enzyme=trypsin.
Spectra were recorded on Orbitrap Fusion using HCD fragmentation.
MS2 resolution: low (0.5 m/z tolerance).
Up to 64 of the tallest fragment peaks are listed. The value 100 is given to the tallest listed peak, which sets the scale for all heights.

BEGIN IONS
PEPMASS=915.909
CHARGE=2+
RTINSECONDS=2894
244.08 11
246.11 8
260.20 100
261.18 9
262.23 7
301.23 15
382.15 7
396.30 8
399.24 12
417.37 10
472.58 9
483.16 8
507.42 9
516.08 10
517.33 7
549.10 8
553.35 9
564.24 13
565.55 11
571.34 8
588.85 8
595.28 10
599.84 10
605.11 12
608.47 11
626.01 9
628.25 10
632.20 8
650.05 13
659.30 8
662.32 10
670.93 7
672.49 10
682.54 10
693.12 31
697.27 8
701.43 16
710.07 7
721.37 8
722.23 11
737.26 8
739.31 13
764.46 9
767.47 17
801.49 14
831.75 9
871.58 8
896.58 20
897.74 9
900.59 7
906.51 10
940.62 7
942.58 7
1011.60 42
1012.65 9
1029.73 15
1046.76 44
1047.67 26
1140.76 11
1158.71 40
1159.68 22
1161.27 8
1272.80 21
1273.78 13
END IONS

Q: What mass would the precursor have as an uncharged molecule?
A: The calculation (m/z − 1.00728) × 2 returns 1829.803 Da.

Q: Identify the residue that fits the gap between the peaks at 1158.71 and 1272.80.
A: Subtraction gives 114.09, which matches the residue mass of asparagine (N) (114.04).

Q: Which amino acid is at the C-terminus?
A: Glutamine (Q)

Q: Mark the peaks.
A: y2 or a3 (260.20), b9 (1011.60), b10 (1158.71), b10 isotope (1159.68), b11 (1272.80), b8 (896.58), b7 (767.47), b11 isotope (1273.78), b4-H2O (399.24), b10-H2O (1140.76), b4 (417.37), b9 isotope (1012.65), b8 isotope (897.74)

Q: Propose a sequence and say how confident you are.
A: DATEVNHEDFNEGIIQ, firm

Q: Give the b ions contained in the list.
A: b4, b7, b8, b9, b10 and b11.

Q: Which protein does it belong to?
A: 26S proteasome regulatory subunit 6A homolog B (RPT5B, O04019), residues 395 to 410 (not unique: other genes encoding it, 5).

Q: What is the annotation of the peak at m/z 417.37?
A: m/z 417.37 corresponds to b4, i.e. the first 4 residues (DATE), charge 1+.